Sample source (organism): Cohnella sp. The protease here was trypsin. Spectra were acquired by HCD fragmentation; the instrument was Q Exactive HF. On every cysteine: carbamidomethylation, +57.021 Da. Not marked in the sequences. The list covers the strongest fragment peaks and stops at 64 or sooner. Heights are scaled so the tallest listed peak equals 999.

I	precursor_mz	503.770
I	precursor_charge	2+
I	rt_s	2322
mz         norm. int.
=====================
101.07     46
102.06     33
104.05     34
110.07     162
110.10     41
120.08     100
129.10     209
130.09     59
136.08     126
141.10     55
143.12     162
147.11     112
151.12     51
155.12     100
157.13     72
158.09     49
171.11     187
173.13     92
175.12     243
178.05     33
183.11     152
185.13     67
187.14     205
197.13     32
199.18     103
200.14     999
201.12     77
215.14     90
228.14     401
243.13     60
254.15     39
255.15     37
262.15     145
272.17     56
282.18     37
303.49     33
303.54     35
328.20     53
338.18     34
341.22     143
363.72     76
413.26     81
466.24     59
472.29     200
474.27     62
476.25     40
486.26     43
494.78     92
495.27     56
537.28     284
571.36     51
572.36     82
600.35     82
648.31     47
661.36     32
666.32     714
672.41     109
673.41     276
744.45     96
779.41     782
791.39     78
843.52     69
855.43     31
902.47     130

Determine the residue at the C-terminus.
Arginine [R].

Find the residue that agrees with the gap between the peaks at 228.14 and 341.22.
Measured gap 113.08 versus residue mass 113.08: a match to leucine or isoleucine (L/I).

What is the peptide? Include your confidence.
NLIEAQYR
Confidence: 99%

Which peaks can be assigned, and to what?
101.07 immonium Q | 102.06 immonium E | 136.08 immonium Y | 158.09 y1-NH3 | 175.12 y1 | 200.14 a2 | 215.14 int(IE-CO) | 228.14 b2 | 243.13 int(IE) | 338.18 y2 | 341.22 b3 | 466.24 y3 | 537.28 y4 | 648.31 y5-H2O | 666.32 y5 | 779.41 y6

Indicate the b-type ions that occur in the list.
b2 and b3.